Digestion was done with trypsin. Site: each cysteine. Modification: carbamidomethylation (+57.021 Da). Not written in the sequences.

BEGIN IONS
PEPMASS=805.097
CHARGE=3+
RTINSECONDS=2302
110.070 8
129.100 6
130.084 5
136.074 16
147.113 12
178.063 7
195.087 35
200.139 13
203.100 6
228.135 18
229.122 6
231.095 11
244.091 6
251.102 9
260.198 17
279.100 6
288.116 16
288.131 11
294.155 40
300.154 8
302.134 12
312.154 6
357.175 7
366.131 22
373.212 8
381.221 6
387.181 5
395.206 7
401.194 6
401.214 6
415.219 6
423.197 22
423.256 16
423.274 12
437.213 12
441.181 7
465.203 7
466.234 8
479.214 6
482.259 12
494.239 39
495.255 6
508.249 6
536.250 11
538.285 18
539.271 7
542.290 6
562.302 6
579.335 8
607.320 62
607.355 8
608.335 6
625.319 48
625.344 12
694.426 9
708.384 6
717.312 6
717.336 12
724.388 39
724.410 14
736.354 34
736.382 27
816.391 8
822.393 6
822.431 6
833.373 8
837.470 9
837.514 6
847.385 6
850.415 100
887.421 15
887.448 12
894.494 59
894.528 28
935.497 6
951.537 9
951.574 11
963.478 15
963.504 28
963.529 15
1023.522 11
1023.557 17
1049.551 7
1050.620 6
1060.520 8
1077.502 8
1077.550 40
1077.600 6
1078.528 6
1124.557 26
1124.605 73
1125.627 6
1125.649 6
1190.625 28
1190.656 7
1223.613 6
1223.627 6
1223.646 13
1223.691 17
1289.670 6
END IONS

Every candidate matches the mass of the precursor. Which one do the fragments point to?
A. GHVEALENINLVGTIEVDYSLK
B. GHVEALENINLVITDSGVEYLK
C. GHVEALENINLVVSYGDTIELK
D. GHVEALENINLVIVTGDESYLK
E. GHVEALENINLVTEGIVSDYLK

It's E: GHVEALENINLVTEGIVSDYLK. A count of matched b and y ions gives 18 for A, 18 for B, 16 for C, 17 for D and 23 for E.

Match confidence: confident, 99%
Ion assignments: 147.113 [y1] | 260.198 [y2] | 423.256 [y3] | 538.285 [y4] | 625.319 [y5] | 724.388 [y6] | 837.470 [y7] | 894.494 [y8] | 1023.522 [y9] | 1124.605 [y10] | 1223.646 [y11] | 195.087 [b2] | 294.155 [b3] | 423.197 [b4] | 494.239 [b5] | 607.320 [b6] | 736.354 [b7] | 850.415 [b8] | 963.478 [b9] | 1077.550 [b10] | 539.271 [b10(2+)] | 1190.625 [b11] | 1289.670 [b12] | 130.084 [y1-NH3] | 203.100 [b4-H2O(2+)] | 833.373 [b8-NH3] | 1060.520 [b10-NH3] | 395.206 [a4] | 935.497 [a9] | 200.139 [int NI-CO] | 228.135 [int NI] | 231.095 [int TE] | 244.091 [int EN] | 251.102 [int DY-CO] | 279.100 [int DY] | 300.154 [int VEA] | 302.134 [int VSD] | 357.175 [int LEN] | 366.131 [int SDY] | 415.219 [int IVSD] | 437.213 [int HVEA] | 479.214 [int SDYL] | 110.070 [immonium H] | 136.074 [immonium Y]